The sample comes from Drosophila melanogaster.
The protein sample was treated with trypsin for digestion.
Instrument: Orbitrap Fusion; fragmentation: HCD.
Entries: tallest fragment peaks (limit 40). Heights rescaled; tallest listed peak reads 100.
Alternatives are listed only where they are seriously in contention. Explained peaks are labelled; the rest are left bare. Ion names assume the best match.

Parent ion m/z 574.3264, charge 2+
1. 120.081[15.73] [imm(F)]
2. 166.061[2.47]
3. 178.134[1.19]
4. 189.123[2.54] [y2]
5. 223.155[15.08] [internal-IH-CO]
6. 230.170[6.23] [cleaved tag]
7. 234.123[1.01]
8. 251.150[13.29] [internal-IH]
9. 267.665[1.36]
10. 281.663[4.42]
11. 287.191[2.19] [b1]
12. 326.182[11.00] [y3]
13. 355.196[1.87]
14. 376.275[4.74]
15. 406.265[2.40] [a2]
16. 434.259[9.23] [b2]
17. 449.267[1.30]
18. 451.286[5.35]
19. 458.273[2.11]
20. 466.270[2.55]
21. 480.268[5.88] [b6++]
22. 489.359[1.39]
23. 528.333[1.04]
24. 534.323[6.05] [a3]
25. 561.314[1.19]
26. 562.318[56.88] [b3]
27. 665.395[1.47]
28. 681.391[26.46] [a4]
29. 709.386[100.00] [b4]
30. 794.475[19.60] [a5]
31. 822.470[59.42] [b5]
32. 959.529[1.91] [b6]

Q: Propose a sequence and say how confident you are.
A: (tmt)-GFQFIHIG - 0.99

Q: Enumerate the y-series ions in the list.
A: y2 and y3.

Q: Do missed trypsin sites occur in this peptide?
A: No site was missed.

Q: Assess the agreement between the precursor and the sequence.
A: Error in ppm: -0.5 (calculated m/z 574.3267).

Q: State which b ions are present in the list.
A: b1, b2, b3, b4, b5 and b6.